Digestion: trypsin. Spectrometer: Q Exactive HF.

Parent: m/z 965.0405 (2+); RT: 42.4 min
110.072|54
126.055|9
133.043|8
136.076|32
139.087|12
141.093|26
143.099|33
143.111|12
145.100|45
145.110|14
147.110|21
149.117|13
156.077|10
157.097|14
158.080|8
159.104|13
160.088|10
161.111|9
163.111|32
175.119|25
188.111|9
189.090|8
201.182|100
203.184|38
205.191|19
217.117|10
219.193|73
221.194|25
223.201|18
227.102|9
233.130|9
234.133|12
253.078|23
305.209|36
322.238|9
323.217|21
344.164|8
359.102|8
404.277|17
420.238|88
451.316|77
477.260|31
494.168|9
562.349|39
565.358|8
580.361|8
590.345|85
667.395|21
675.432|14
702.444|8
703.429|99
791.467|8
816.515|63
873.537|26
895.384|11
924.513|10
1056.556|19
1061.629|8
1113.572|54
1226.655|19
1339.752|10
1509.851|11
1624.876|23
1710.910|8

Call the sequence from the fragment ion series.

The 2+ precursor ion, m/z 965.0405, has neutral mass 1928.066 Da.

y ions read from the C-terminal end; the starting point is water plus a proton (19.018):
y1 451.316: +432.298 = K(+304.21)
y2 580.361: +129.045 = E
y3 667.395: +87.034 = S
y? 1056.556: +389.161 = a gap, left open
y? 1113.572: +57.016 = G
y? 1226.655: +113.083 = L/I
y? 1339.752: +113.097 = L/I
y? 1509.851: +170.099 = perhaps A + V, or G + L/I (order unknown)
Final y -> MH+: 419.22 = D with the terminal +304.21

Stepping through the b ions from the N-terminus, beginning from a proton (1.007):
b1 420.238: +419.231 = D with the terminal +304.21
b2 477.260: +57.022 = G
b3 590.345: +113.085 = L/I
b4 703.429: +113.084 = L/I
b5 816.515: +113.086 = L/I
b6 873.537: +57.022 = G

From these steps alone: [iTRAQ8plex]-DGLLLG{389.161}SEK[iTRAQ8plex]. Read L as L or I.

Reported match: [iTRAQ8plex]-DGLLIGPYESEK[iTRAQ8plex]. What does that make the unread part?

Gap 389.161 -> PYE (389.159)
Peptide mass: 1928.072 Da (calculated).

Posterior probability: 99%
Fragment annotation: {"703.429": "b(4)", "420.238": "b(1)", "590.345": "b(3)", "451.316": "y(1)", "816.515": "b(5)", "1113.572": "y(7)", "562.349": "a(3)", "136.076": "imm Y", "477.260": "b(2)", "873.537": "b(6)", "667.395": "y(3)", "1056.556": "y(6)", "1226.655": "y(8)", "675.432": "a(4)", "1509.851": "y(11)", "1339.752": "y(9)", "580.361": "y(2)"}